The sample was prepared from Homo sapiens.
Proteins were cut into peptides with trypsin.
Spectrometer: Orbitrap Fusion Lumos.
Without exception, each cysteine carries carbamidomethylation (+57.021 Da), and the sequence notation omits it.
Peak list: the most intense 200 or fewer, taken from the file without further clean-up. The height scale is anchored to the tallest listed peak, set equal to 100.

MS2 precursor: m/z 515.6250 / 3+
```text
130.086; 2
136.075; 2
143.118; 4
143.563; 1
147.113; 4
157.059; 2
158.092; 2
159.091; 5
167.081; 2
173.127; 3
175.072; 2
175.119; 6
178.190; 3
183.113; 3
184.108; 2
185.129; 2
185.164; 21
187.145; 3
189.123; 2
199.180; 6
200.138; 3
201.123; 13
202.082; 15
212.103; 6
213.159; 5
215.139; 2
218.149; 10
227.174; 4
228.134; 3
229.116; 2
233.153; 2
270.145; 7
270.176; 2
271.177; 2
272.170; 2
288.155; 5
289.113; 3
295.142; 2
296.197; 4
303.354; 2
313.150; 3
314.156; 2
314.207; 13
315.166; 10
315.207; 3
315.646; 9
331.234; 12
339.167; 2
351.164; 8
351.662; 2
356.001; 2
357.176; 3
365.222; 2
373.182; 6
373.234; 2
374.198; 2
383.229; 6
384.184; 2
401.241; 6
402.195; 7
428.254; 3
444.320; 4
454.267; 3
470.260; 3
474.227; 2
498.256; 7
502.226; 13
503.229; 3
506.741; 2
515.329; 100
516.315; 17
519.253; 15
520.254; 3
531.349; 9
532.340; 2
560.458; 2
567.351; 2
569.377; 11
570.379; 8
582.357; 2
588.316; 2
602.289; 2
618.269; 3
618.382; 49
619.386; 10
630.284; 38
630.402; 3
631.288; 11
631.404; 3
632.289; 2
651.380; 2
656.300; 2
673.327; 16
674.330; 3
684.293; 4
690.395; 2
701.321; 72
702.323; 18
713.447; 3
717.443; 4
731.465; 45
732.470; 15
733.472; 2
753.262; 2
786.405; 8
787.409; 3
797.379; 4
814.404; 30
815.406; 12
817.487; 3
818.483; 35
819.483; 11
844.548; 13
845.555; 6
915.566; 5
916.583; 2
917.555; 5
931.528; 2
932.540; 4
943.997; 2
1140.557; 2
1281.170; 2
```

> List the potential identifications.
RTDEQALLSSILAK
Certainty: very strong

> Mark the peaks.
b6 at 701.321, y6 at 618.382, y7 at 731.465, b5 at 630.284, b7 at 814.404, b6 M+1 at 702.323, a6 at 673.327, y7 M+1 at 732.470, y3-NH3 at 314.207, y2-NH3 at 201.123, b4 at 502.226, y8 at 844.548, y3 at 331.234, b7 M+1 at 815.406, b5 M+1 at 631.288, y6 M+1 at 619.386, y2 at 218.149, y5 at 531.349, b5++ at 315.646, a7 at 786.405, b6++ at 351.164, internal LSS-H2O at 270.145, y8 M+1 at 845.555, b3 at 373.182, internal LLSS at 401.241, internal LL-CO at 199.180, internal LSS at 288.155, y4 at 444.320, b7-NH3 at 797.379, b6-NH3 at 684.293, y1 at 147.113, internal LL at 227.174, a6 M+1 at 674.330, y2-H2O at 200.138, a7 M+1 at 787.409, b4 M+1 at 503.229, b5 M+2 at 632.289, a5 at 602.289, y7 M+2 at 733.472, y1-NH3 at 130.086, internal AL at 185.129, b6++ M+1 at 351.662, a4 at 474.227, internal SS at 175.072, internal SS-H2O at 157.059

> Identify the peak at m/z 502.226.
Ion: b4. m/z: 502.226. Corresponds to the first 4 residues (RTDE), charge 1+.

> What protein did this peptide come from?
Ragulator complex protein LAMTOR1 (LAMTOR1, Q6IAA8), residues 47 to 60.